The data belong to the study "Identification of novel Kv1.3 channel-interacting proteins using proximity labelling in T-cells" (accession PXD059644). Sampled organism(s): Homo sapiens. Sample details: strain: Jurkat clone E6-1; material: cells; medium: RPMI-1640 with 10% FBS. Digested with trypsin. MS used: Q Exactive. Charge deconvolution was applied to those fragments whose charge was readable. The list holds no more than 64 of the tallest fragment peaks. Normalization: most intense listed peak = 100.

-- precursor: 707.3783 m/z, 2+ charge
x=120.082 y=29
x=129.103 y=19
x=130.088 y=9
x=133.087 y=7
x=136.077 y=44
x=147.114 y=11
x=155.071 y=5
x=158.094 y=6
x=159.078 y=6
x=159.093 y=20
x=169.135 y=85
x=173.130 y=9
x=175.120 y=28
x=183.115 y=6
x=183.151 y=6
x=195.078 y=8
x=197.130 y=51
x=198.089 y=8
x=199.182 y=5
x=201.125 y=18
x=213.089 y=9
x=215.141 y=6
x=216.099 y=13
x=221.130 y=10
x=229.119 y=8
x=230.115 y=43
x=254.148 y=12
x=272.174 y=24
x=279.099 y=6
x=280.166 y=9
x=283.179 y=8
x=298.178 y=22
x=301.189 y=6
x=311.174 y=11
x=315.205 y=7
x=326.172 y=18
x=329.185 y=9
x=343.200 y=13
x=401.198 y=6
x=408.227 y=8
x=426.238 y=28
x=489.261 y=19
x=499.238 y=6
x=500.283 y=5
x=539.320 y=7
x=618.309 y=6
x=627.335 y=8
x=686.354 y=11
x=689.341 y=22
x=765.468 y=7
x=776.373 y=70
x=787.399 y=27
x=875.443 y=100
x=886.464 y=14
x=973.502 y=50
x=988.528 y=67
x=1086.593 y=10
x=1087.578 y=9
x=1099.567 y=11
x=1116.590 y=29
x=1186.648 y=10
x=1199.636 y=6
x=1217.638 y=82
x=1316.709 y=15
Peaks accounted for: y1-17 (158.094); int(SA) (159.078); Imm-W (159.093); a2 (169.135); int(VT-28) (173.130); y1 (175.120); int(VT-18) (183.115); b2 (197.130); int(VT) (201.125); int(TQ) (230.115); b3-18 (280.166); b3 (298.178); int(VTQ-18) (311.174); int(VTQ) (329.185); int(TQI) (343.200); y3-17 (401.198); b4-18 (408.227); b4 (426.238); y4 (489.261); b5 (539.320); y5 (618.309); y6 (689.341); y7 (776.373); y8 (875.443); y9 (988.528); y10-17 (1099.567); y10 (1116.590); y11-18 (1199.636); y11 (1217.638); y12 (1316.709)
First choice: PVTQIVSAEAWGR - 99%
Molecular formula: C63H100N18O19; Monoisotopic mass: 1412.7412 Da; Matched intensity: 65%; Backbone bonds with an ion: 10 of 12; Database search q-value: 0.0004; Neutral mass: 1412.742 Da; Order not fixed by the main ion series: A10-G12